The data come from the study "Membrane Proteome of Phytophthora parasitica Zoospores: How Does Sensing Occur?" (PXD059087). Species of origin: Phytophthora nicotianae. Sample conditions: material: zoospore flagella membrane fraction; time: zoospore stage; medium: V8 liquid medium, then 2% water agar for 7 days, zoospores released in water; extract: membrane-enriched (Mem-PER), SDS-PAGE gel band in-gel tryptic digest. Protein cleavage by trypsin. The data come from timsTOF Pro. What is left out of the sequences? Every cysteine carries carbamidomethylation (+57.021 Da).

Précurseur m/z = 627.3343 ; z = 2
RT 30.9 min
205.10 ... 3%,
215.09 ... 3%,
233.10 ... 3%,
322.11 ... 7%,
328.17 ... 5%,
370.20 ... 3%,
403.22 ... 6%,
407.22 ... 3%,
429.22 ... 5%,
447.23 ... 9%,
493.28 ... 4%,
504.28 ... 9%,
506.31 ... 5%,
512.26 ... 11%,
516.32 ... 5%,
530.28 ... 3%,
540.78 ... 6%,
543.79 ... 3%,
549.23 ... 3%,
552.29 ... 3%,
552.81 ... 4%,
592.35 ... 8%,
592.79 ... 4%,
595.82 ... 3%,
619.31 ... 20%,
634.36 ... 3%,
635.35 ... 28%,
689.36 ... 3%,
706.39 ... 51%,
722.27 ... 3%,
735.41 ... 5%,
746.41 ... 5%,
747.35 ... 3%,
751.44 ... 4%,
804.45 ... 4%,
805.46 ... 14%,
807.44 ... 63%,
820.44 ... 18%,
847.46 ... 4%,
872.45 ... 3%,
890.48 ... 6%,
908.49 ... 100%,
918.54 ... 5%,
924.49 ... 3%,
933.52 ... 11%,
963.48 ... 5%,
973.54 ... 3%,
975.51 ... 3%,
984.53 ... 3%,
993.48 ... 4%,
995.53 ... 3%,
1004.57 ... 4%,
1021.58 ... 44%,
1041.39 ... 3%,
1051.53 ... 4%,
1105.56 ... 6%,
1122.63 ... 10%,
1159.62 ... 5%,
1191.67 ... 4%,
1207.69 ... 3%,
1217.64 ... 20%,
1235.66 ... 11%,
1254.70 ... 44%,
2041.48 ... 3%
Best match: MTITTAQ[+0.9840]FALR, probability 0.99
Chemical formula: C55H92N14O17S
Theoretical neutral mass: 1252.6486 Da
Precursor mass error: +4.4 ppm
Explained intensity: 54%
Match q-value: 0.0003
Peaks accounted for: 205.10 -> a2, 328.17 -> b3-H2O, 429.22 -> b4-H2O, 447.23 -> b4, 506.31 -> y4, 552.81 -> y10-H2O 2+, 619.31 -> b6, 635.35 -> y5, 706.39 -> y6, 807.44 -> y7, 890.48 -> y8-H2O, 908.49 -> y8, 1021.58 -> y9, 1122.63 -> y10